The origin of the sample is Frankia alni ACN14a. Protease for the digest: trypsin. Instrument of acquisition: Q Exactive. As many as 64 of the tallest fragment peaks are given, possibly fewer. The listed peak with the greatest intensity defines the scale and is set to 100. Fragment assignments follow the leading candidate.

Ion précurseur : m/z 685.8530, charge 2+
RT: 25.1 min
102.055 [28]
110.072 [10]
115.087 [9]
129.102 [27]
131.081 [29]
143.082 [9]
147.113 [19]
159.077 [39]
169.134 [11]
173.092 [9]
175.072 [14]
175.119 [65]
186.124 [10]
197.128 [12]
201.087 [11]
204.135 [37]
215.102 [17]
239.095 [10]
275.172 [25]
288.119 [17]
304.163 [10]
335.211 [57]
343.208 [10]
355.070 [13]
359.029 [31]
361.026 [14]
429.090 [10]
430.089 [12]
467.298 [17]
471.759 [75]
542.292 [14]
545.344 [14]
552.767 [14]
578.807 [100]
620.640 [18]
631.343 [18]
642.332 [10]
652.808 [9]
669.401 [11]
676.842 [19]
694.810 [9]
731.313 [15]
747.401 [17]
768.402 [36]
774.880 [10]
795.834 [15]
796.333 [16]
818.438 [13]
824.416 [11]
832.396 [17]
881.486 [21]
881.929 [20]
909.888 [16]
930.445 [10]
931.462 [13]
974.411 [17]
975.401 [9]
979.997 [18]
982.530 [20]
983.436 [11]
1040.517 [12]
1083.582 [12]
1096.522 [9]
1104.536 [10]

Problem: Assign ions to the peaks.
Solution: 147.113: y1; 204.135: y2; 275.172: y3; 631.343: y6; 768.402: y7; 881.486: y8; 982.530: y9; 1083.582: y10; 542.292: y10 2+; 642.332: y12 2+; 159.077: b2; 288.119: b3; 983.436: b9; 1096.522: b10; 129.102: y1-H2O; 186.124: y2-H2O; 131.081: a2; 676.842: precursor-H2O 2+; 102.055: imm. E; 110.072: imm. H

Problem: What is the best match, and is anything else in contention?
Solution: SAETTLHDQLAGK
Match confidence: 90%

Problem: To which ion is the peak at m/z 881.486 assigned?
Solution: m/z 881.486 is assigned as y8, that is, the last 8 residues (LHDQLAGK), charge 1+.